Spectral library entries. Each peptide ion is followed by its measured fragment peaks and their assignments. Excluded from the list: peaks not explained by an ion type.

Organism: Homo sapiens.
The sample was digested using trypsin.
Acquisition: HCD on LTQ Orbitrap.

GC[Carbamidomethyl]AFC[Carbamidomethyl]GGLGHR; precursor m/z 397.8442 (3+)
120.0812 10000 = Imm-F;
133.0435 2411 = Imm-C(cam);
175.1191 6968 = y1;
190.0652 1579 = a2;
218.0597 1692 = b2;
369.2002 2575 = y3;
370.1677 999 = y7-NH3++;
378.6823 1180 = y7++;
482.2829 1537 = y4;
539.3051 1255 = y5;
596.3308 5574 = y6;
756.3619 4420 = y7
Confidence in the match: confident, 99%